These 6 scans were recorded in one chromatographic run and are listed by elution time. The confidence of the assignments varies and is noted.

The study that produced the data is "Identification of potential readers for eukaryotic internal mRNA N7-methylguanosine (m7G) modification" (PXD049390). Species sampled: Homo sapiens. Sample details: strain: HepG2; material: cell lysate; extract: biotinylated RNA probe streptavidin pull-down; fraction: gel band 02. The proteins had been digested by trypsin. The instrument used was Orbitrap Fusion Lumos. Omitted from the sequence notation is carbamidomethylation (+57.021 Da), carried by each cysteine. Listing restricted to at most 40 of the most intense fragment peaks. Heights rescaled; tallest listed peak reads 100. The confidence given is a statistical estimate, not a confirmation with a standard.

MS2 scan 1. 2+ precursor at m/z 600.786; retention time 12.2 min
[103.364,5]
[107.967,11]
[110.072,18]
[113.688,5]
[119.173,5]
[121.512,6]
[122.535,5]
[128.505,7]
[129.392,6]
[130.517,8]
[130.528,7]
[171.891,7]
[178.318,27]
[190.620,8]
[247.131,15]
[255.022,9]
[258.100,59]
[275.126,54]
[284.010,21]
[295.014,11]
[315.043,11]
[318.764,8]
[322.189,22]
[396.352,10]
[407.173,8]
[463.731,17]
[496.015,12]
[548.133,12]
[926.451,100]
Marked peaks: 110.072 imm H; 247.131 a2; 275.126 b2; 322.189 y2; 463.731 y8²⁺; 926.451 y8
Top hit: HHPPSHADFR
How sure: tentative

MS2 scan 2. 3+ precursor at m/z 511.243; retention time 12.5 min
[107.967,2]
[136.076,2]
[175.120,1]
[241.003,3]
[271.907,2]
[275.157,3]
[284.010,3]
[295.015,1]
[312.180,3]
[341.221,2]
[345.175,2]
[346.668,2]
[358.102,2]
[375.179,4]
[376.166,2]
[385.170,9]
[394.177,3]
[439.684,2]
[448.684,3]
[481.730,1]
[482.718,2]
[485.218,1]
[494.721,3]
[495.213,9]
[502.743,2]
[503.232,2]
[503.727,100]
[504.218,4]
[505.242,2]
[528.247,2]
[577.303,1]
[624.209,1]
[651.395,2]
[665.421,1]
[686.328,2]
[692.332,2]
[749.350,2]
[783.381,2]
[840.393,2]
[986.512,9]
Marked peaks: 175.120 y1; 312.180 y2; 346.668 b5²⁺; 375.179 b6²⁺; 502.743 b9²⁺; 505.242 parent-H2O³⁺; 577.303 b4; 686.328 y6; 692.332 b5; 749.350 b6; 783.381 y7; 840.393 y8
Top hit: RPWHDGPGTSEHR
How sure: good

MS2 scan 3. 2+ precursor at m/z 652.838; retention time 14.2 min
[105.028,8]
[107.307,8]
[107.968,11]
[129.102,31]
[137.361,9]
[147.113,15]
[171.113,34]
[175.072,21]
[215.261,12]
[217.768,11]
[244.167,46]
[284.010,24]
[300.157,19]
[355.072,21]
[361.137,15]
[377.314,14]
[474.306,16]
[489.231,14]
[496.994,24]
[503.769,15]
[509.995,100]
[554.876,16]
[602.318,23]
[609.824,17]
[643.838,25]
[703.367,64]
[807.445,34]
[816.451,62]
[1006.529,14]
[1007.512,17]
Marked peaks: 129.102 y1-H2O; 147.113 y1; 175.072 b2; 244.167 y2; 300.157 int. IGE; 361.137 b4; 489.231 b5; 602.318 b6; 643.838 parent-H2O²⁺; 703.367 y7; 816.451 y8
Top hit: SSADKIGEVSSPK
How sure: firm

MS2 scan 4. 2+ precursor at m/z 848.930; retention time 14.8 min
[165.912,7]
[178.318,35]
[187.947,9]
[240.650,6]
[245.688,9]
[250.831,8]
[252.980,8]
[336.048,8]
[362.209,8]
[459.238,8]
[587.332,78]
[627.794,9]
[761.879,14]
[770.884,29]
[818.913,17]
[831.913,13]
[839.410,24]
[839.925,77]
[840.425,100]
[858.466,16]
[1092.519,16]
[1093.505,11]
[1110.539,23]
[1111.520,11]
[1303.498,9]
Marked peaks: 459.238 b4; 587.332 y5; 761.879 b14²⁺; 770.884 y14²⁺; 839.410 b8; 839.925 parent-H2O²⁺; 840.425 parent-NH3²⁺; 858.466 y7; 1092.519 b10-H2O; 1093.505 b10-NH3; 1110.539 b10
Top hit: RSSQPPADRDPAPFR
How sure: good

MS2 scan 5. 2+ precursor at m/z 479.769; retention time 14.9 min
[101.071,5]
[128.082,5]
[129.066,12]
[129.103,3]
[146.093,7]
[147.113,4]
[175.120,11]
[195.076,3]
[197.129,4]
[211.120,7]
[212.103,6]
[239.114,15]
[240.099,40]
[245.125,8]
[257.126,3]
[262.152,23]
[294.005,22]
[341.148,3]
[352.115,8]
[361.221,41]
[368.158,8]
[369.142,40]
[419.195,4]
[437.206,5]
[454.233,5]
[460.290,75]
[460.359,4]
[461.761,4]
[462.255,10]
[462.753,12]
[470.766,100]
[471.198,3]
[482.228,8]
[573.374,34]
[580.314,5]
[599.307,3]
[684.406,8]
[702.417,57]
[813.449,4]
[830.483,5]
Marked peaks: 101.071 a1; 175.120 y1; 239.114 b2-H2O; 240.099 b2-NH3; 245.125 y2-NH3; 257.126 b2; 262.152 y2; 361.221 y3; 368.158 b3-H2O; 369.142 b3-NH3; 460.290 y4; 470.766 parent-H2O²⁺; 482.228 b4-NH3; 573.374 y5; 580.314 b5-H2O; 684.406 y6-H2O; 702.417 y6; 813.449 y7-NH3; 830.483 y7
Top hit: QQEIVVSR
How sure: firm

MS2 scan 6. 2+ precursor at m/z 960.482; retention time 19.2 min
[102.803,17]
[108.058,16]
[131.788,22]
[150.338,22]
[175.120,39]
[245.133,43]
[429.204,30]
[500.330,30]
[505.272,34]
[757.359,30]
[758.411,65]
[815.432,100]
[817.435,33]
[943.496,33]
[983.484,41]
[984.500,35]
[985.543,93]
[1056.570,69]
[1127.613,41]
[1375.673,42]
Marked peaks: 245.133 b2; 505.272 y4; 758.411 y7; 815.432 y8; 985.543 y10; 1056.570 y11; 1127.613 y12; 1375.673 y14
Top hit: LMATQM[Oxidation]TAAGLGPGVEQTK
How sure: good